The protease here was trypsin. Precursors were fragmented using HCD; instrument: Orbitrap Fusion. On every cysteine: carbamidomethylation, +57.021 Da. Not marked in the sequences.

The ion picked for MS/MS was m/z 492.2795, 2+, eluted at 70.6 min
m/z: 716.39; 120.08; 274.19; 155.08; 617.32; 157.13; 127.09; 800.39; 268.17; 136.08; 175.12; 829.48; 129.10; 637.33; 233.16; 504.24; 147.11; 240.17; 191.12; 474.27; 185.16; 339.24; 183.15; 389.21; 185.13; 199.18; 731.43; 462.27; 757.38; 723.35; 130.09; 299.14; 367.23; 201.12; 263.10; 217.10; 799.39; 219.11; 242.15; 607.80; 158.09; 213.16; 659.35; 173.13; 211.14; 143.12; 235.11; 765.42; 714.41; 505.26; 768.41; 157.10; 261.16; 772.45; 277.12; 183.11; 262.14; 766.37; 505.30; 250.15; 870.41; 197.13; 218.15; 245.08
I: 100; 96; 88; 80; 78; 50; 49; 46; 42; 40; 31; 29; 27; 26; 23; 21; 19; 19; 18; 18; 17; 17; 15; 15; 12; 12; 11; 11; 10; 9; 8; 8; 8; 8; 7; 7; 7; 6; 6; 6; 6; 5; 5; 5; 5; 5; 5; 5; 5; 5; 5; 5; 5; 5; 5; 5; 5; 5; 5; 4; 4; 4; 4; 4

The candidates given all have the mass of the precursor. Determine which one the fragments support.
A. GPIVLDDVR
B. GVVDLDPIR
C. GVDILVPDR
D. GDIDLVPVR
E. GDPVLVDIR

Answer: A, GPIVLDDVR. Matches (b and y ions) = 10 for A, 2 for B, 2 for C, 2 for D and 1 for E.

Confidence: firm, 99%
Annotation:
y6	716.39
y2	274.19
b2	155.08
y5	617.32
a2	127.09
b3	268.17
y1	175.12
y7	829.48
y4	504.24
a3	240.17
int(IV-CO)	185.16
a4	339.24
int(PI-CO)	183.15
y3	389.21
b4	367.23
y1-NH3	158.09
int(IV)	213.16
int(PI)	211.14
b3-H2O	250.15